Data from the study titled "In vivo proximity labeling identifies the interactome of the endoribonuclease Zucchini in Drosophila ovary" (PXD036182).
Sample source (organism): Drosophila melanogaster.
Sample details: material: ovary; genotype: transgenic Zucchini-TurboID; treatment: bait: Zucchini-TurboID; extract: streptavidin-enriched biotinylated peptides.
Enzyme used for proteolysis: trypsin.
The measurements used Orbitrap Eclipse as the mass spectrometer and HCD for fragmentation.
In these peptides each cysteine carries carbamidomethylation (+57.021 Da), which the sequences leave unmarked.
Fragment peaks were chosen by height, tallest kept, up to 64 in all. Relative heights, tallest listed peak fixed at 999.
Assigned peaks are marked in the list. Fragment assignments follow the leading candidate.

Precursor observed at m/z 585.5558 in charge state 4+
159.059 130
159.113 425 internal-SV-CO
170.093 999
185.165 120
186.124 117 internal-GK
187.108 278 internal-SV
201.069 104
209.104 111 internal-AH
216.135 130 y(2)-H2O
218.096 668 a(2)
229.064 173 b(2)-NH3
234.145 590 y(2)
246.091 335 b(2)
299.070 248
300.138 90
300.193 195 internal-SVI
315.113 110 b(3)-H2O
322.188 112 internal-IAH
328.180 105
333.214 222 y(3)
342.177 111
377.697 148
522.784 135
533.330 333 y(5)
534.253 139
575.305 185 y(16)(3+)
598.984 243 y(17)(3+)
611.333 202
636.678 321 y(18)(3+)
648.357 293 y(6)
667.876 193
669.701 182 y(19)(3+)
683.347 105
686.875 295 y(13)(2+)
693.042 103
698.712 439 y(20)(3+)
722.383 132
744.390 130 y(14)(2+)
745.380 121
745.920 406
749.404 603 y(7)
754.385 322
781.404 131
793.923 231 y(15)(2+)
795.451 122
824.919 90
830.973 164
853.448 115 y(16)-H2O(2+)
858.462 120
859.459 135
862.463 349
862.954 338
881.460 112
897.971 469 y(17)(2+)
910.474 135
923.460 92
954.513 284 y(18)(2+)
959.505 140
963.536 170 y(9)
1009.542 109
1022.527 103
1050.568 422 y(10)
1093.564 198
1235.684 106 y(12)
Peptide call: NMSVIAHVDHGKSTLTDSLVSK (0.99)
Mods: none | Chemical formula: C99H167N29O34S | Theoretical neutral mass: 2338.1951 Da | Error: -0.4 ppm | Intensity explained: 57% | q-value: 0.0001 | Protein match: Eukaryotic translation elongation factor 2 (eEF2, P13060) | Residues: 21-42 | Protein's organism: Drosophila melanogaster | Measured neutral mass: 2338.194 Da | Residues the ladder does not order: N1-M2, G11-K12, T14-L15, S18-L19, S21-K22